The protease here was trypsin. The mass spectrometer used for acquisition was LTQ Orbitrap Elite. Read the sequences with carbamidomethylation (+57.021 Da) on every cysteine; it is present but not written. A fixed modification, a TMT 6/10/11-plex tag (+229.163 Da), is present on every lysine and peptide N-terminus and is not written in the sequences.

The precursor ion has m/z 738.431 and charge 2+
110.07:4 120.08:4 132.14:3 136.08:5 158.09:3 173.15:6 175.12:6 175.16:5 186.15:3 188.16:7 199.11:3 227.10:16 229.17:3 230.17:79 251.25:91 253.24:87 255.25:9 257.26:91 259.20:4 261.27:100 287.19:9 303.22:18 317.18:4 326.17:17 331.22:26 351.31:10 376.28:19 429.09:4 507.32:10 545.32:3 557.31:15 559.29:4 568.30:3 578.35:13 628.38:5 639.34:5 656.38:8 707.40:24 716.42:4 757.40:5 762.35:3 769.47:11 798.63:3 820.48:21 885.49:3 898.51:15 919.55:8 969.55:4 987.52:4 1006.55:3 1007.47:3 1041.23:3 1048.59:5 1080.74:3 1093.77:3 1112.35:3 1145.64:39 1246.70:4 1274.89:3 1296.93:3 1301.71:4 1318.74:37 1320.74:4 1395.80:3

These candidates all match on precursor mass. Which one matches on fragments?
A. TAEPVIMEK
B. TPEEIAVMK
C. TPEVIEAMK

Answer C: TPEVIEAMK. Matching b and y ions: 3 for A, 8 for B and 14 for C.

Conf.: 0.99
Labelled peaks: whole tag at 230.17; y8 at 1145.64; b1 at 331.22; y4 at 707.40; y5 at 820.48; y1 at 376.28; a1 at 303.22; PEV internal at 326.17; b6 at 898.51; b3 at 557.31; y3 at 578.35; b5 at 769.47; y2 at 507.32; y6 at 919.55; b4 at 656.38; y7 at 1048.59; PEVIEA internal at 639.34; a4 at 628.38; b7 at 969.55; PEVIE internal at 568.30